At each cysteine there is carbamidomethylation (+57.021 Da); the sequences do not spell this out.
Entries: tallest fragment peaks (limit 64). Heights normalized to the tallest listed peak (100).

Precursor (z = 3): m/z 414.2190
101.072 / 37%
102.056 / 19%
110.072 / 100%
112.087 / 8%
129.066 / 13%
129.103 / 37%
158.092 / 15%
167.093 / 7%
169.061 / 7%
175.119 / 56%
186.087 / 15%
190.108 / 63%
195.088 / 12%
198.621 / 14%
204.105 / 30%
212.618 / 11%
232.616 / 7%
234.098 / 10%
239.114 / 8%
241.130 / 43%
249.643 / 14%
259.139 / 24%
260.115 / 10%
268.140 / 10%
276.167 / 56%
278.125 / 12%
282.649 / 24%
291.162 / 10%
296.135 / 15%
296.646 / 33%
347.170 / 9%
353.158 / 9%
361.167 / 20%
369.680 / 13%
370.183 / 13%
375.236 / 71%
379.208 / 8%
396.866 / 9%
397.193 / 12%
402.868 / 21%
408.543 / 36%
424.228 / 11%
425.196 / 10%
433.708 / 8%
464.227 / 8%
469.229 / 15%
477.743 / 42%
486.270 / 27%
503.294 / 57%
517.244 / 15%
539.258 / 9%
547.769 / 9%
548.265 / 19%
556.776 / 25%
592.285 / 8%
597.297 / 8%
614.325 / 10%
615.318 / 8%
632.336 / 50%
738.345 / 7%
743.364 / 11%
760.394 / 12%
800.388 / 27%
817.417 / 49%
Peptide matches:
- KGTHGQEQVTR [confident]
Calculated monoisotopic mass: 1239.6320 Da; Mass error: +2.6 ppm; Measured neutral mass: 1239.635 Da; Residues whose order the peaks leave open: G2-T3
Explained peaks:
101.072 / 37% (Imm-Q)
102.056 / 19% (Imm-E)
110.072 / 100% (Imm-H)
112.087 / 8% (Imm-R-NH3)
129.066 / 13% (?)
129.103 / 37% (?)
158.092 / 15% (y1-NH3+)
167.093 / 7% (internal HG-CO)
169.061 / 7% (?)
175.119 / 56% (y1+)
186.087 / 15% (internal GQ)
190.108 / 63% (?)
195.088 / 12% (internal HG)
198.621 / 14% (?)
204.105 / 30% (b4-NH3++)
212.618 / 11% (b4++)
232.616 / 7% (b5-NH3++)
234.098 / 10% (?)
239.114 / 8% (internal TH)
241.130 / 43% (b5++)
249.643 / 14% (?)
259.139 / 24% (y2-NH3+)
260.115 / 10% (?)
268.140 / 10% (?)
276.167 / 56% (y2+)
278.125 / 12% (internal GTH-H2O)
282.649 / 24% (?)
291.162 / 10% (?)
296.135 / 15% (internal GTH)
296.646 / 33% (b6-NH3++)
347.170 / 9% (?)
353.158 / 9% (internal GTHG)
361.167 / 20% (b7-NH3++)
369.680 / 13% (b7++)
370.183 / 13% (?)
375.236 / 71% (y3+)
379.208 / 8% (?)
396.866 / 9% (?)
397.193 / 12% (?)
402.868 / 21% (?)
408.543 / 36% (prec-NH3+++)
424.228 / 11% (b4+)
425.196 / 10% (b8-NH3++)
433.708 / 8% (b8++)
464.227 / 8% (b5-NH3+)
469.229 / 15% (y8-NH3++)
477.743 / 42% (y8++)
486.270 / 27% (y4-NH3+)
503.294 / 57% (y4+)
517.244 / 15% (?)
539.258 / 9% (?)
547.769 / 9% (y10-H2O++)
548.265 / 19% (y10-NH3++)
556.776 / 25% (y10++)
592.285 / 8% (b6-NH3+)
597.297 / 8% (?)
614.325 / 10% (y5-H2O+)
615.318 / 8% (?)
632.336 / 50% (y5+)
738.345 / 7% (?)
743.364 / 11% (y6-NH3+)
760.394 / 12% (y6+)
800.388 / 27% (y7-NH3+)
817.417 / 49% (y7+)

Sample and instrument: Digestion of the proteins employed trypsin. Fragmentation technique: HCD.